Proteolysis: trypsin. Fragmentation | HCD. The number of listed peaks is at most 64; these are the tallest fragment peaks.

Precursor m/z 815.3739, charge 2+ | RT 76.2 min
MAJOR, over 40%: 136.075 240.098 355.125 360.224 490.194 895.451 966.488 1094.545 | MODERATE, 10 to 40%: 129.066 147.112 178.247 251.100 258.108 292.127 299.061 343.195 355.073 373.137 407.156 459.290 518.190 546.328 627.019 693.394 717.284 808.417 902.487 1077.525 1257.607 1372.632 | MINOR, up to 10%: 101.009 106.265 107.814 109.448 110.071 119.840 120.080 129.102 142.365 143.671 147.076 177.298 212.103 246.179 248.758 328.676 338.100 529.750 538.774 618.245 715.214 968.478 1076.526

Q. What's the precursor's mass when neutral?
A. A neutral mass of 1628.733 Da follows from (m/z − 1.00728) × 2.

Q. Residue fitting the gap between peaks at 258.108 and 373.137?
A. Delta = 115.029; match: aspartate (D) (residue mass 115.027).

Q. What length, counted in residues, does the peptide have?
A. It has 14 residues.

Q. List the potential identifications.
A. EQDYQASDFSVNVK
Confidence: near certain, 99%

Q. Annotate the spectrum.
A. immonium F 120.080; y1-H2O 129.102; immonium Y 136.075; y1 147.112; b2-H2O 240.098; y2 246.179; b2 258.108; int. YQ 292.127; y3-NH3 343.195; b3-H2O 355.125; y3 360.224; b3 373.137; int. QDY 407.156; y4 459.290; b4-H2O 518.190; y10-H2O^2+ 538.774; y5 546.328; y6 693.394; b6-H2O 717.284; y7 808.417; y8 895.451; y9 966.488; y10-H2O 1076.526; y10-NH3 1077.525; y10 1094.545; y11 1257.607; y12 1372.632

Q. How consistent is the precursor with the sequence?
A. theoretical_mz=815.3732; error=+0.9 ppm.

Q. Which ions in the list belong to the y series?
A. y1, y2, y3, y4, y5, y6, y7, y8, y9, y10, y11 and y12.